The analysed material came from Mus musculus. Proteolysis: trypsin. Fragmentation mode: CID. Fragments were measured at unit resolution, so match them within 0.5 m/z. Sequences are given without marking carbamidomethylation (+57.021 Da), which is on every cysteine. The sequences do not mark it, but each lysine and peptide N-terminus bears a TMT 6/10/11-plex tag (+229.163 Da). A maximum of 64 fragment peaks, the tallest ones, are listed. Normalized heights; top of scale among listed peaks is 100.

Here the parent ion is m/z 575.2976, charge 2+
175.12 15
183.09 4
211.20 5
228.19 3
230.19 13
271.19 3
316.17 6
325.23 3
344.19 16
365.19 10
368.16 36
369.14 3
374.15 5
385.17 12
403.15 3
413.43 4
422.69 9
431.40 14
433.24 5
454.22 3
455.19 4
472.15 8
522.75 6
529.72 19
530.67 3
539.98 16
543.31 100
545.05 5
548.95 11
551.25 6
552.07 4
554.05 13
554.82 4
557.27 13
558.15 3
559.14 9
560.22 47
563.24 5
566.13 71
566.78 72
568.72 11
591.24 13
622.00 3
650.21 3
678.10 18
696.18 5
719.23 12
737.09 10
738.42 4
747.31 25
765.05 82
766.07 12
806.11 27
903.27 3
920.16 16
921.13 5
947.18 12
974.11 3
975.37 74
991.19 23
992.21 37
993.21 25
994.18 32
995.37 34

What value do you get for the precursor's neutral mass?
With 1.00728 as the proton mass, (m/z − 1.00728) × 2 = 1148.581 Da.

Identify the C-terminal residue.
The residue is arginine (R).

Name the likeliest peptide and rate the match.
NSCSSPLR
Confidence: 99%
Alternative assignments: none

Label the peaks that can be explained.
175.12 (y_1), 385.17 (y_3), 472.15 (y_4), 559.14 (y_5), 719.23 (y_6), 806.11 (y_7), 344.19 (b_1), 431.40 (b_2), 591.24 (b_3), 678.10 (b_4), 765.05 (b_5), 975.37 (b_7), 368.16 (y_3-17), 454.22 (y_4-18), 455.19 (y_4-17), 747.31 (b_5-18), 316.17 (a_1), 403.15 (a_2), 563.24 (a_3), 650.21 (a_4), 566.13 (p-18^2), 369.14 (y_3-17+i), 766.07 (b_5+i)

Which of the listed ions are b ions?
b1, b2, b3, b4, b5 and b7.

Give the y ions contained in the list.
y1, y3, y4, y5, y6 and y7.

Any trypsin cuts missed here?
Zero missed sites.

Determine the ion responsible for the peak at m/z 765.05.
That peak, m/z 765.05, is b_5: the first 5 residues (NSCSS), charge 1+.